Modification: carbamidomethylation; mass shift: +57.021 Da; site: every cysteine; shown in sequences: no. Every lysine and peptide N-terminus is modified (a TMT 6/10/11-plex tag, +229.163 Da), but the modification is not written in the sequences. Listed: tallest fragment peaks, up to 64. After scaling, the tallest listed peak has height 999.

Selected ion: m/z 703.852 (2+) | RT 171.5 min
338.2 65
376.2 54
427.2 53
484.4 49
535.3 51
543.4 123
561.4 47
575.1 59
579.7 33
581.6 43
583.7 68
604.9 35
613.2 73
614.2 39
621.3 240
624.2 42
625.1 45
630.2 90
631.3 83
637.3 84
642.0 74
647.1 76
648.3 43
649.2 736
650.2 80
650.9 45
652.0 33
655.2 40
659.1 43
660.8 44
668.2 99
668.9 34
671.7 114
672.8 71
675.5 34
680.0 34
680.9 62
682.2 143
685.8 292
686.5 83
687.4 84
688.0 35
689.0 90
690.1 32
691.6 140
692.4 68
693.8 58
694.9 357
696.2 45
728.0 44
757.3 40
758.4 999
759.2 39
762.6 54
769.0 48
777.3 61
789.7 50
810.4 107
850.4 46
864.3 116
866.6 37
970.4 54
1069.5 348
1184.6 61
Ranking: {"ELASQPDVDGF": "99%"}
Modifications: only the fixed ones | Chemical formula: C59[13C]4H96N13[15N]O22 | Calculated monoisotopic mass: 1405.6928 Da | Intensity explained: 47% | Bond coverage: 6 of 10 | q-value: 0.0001 | Precursor neutral mass: 1405.689 Da
Explained peaks:
338.2 65 y3
376.2 54 ?
427.2 53 ?
484.4 49 ?
535.3 51 ?
543.4 123 b3
561.4 47 ?
575.1 59 ?
579.7 33 ?
581.6 43 ?
583.7 68 ?
604.9 35 ?
613.2 73 ?
614.2 39 ?
621.3 240 ?
624.2 42 ?
625.1 45 ?
630.2 90 b4
631.3 83 ?
637.3 84 ?
642.0 74 ?
647.1 76 ?
648.3 43 ?
649.2 736 y6
650.2 80 y6 iso1
650.9 45 ?
652.0 33 ?
655.2 40 ?
659.1 43 ?
660.8 44 ?
668.2 99 ?
668.9 34 ?
671.7 114 ?
672.8 71 ?
675.5 34 ?
680.0 34 ?
680.9 62 ?
682.2 143 ?
685.8 292 ?
686.5 83 ?
687.4 84 ?
688.0 35 ?
689.0 90 ?
690.1 32 ?
691.6 140 ?
692.4 68 ?
693.8 58 ?
694.9 357 precursor-H2O^2+
696.2 45 ?
728.0 44 ?
757.3 40 ?
758.4 999 b5
759.2 39 ?
762.6 54 ?
769.0 48 ?
777.3 61 y7
789.7 50 ?
810.4 107 ?
850.4 46 ?
864.3 116 y8
866.6 37 ?
970.4 54 b7
1069.5 348 b8
1184.6 61 b9

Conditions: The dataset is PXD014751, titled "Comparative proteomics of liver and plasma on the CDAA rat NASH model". The specimen is from Rattus norvegicus. Sample details: strain: Han Wistar (RjHan:WI); time: 12 weeks on diet; diet: CDAA and CSAA animals mixed in one TMT plex. Digestion was done with trypsin. Peptides were fragmented with CID and the spectra were recorded on Orbitrap Fusion Lumos. MS2 resolution: low (0.5 m/z tolerance).